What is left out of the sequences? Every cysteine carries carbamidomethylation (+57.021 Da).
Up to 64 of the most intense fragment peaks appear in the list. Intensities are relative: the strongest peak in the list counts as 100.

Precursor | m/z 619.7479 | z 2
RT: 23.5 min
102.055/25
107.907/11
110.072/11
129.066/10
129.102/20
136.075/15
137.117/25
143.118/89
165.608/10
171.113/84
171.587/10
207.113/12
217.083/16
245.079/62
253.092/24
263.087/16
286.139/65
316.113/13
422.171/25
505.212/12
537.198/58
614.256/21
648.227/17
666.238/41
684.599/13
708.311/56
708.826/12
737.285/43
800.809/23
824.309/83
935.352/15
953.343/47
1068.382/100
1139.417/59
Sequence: VADESAEN[+0.9840]CDK [very strong, 99%]
Elemental formula: C47H75N13O24S
Monoisotopic mass: 1237.4769 Da
Bonds covered: 8 of 10
Source protein: Albumin (ALB, P02768)
Residues: 78-88
Species: Homo sapiens
Annotated peaks:
102.055/25 (imm(E))
107.907/11 (unknown)
110.072/11 (unknown)
129.066/10 (unknown)
129.102/20 (y1-H2O)
136.075/15 (unknown)
137.117/25 (unknown)
143.118/89 (a2)
165.608/10 (unknown)
171.113/84 (b2)
171.587/10 (unknown)
207.113/12 (unknown)
217.083/16 (internal ES)
245.079/62 (internal DE)
253.092/24 (unknown)
263.087/16 (unknown)
286.139/65 (b3)
316.113/13 (internal ADE)
422.171/25 (y3)
505.212/12 (unknown)
537.198/58 (y4)
614.256/21 (unknown)
648.227/17 (y5-H2O)
666.238/41 (y5)
684.599/13 (unknown)
708.311/56 (unknown)
708.826/12 (unknown)
737.285/43 (y6)
800.809/23 (unknown)
824.309/83 (y7)
935.352/15 (y8-H2O)
953.343/47 (y8)
1068.382/100 (y9)
1139.417/59 (y10)

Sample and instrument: The origin of the sample is Homo sapiens. Sample details: material: FFPE prostate tissue; extract: whole cell protein extract; method: super-SILAC spike-in, SAX fractionation, Q Exactive. Acquired with HCD fragmentation.